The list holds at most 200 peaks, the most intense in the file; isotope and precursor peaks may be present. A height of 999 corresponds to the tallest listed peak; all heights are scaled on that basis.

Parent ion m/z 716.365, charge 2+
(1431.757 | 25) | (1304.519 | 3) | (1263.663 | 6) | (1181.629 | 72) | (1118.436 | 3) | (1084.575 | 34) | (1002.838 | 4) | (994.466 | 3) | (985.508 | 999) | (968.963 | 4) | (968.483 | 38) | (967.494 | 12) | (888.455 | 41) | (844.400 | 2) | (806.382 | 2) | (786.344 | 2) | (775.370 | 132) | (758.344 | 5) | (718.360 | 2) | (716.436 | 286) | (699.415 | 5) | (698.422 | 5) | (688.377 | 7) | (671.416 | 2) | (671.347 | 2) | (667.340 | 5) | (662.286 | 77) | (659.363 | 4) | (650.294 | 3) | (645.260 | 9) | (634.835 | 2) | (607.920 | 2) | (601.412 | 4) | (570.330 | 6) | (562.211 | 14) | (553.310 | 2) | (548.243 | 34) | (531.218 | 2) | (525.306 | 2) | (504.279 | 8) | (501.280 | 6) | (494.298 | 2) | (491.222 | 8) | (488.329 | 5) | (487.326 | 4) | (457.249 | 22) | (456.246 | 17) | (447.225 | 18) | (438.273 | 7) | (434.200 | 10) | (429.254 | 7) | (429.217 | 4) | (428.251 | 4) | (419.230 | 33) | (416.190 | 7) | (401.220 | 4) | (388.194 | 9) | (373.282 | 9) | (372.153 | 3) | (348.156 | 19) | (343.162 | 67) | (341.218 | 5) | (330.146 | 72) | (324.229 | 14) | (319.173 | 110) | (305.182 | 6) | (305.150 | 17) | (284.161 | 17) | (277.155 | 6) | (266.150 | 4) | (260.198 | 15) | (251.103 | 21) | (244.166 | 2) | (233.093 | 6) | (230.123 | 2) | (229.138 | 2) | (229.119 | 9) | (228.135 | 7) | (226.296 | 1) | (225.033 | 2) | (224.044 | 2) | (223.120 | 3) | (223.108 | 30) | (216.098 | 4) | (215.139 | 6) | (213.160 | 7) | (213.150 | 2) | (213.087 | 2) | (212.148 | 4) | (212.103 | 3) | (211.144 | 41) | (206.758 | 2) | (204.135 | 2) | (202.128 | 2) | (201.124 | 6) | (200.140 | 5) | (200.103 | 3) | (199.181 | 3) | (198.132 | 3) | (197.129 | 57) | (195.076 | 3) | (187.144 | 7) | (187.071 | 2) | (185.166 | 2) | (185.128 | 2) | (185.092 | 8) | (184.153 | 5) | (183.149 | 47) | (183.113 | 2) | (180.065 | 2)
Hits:
- YSPVPIINGGN(+0.98)GSR | 95%
Intensity explained: 74%
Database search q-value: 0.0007
Protein: Multifunctional protein URA2 (URA2, P07259)
Protein positions: 2024-2037
Observed mass: 1430.715 Da
Annotation:
183.149	internal-PI-CO
184.153	internal-PI-CO iso1
185.092	internal-SP
197.129	internal-PV
198.132	internal-PV iso1
200.140	internal-IN-CO
211.144	internal-PI
212.148	internal-PI iso1
223.108	a2
228.135	internal-IN
229.138	internal-IN iso1
233.093	b2-H2O
251.103	b2
266.150	internal-SPV-H2O
284.161	internal-SPV
319.173	y3
324.229	internal-PII
330.146	b3-H2O
341.218	internal-IIN
348.156	b3
416.190	y4-H2O
419.230	a4
429.217	b4-H2O
434.200	y4
438.273	internal-PIIN
447.225	b4
491.222	y5
531.218	y6-NH3
548.243	y6
634.835	y13²⁺
645.260	y7-NH3
662.286	y7
758.344	y8-NH3
775.370	y8
888.455	y9
967.494	y10-H2O
968.483	y10-NH3
985.508	y10
1084.575	y11
1181.629	y12

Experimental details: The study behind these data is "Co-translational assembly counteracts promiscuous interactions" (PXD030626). Source organism: Saccharomyces cerevisiae. Sample details: material: affinity pull-down eluate. The proteins had been digested by trypsin. Data acquired on Orbitrap Fusion Lumos. These are deconvoluted peaks, so an ion of higher charge, the precursor included, can appear at its 1+ m/z.